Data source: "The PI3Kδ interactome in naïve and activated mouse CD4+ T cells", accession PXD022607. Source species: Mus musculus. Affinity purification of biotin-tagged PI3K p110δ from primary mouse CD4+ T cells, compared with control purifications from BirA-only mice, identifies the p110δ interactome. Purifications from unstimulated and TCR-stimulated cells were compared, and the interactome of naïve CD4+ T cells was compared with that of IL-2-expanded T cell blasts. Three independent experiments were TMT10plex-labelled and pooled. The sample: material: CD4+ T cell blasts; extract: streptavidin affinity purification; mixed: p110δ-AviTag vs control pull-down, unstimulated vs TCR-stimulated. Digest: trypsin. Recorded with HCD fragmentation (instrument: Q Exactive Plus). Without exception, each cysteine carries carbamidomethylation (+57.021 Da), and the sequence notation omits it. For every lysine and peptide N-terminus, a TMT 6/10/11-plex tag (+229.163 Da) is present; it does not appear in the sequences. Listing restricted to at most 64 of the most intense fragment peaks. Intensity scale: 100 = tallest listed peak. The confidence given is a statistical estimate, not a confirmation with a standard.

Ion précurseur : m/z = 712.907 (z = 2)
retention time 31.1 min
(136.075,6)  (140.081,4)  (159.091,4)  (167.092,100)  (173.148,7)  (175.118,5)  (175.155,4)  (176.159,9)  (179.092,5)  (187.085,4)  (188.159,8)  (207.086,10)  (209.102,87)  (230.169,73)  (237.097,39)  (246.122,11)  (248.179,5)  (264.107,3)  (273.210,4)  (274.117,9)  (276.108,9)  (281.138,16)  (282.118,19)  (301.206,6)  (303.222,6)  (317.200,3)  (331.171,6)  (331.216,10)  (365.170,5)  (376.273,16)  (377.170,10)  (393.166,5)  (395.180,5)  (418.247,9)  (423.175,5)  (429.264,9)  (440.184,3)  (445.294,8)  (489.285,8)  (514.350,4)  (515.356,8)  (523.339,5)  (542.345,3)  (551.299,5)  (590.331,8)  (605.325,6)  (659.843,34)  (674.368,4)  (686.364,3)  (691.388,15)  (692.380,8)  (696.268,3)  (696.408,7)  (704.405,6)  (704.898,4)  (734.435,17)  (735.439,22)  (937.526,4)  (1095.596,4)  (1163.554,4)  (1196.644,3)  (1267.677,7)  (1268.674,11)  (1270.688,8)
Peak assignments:
* 376.273 = y1+ +K
* 523.339 = y2+ +F
* 734.435 = y4+ +PN
* 331.216 = b1+ +T
* 418.247 = b2+ +S
* 489.285 = b3+ +A
* 590.331 = b4+ +T
* 303.222 = a1+
* 230.169 = cleaved tag
Candidates:
1. TSATTPNFK [probable]
PTMs: only the fixed ones
Share of listed intensity explained: 20%
Source protein: Nucleolar and spindle-associated protein 1 (Nusap1, Q9ERH4)
Location: 187-195
Organism: Mus musculus
Neutral mass: 1423.799 Da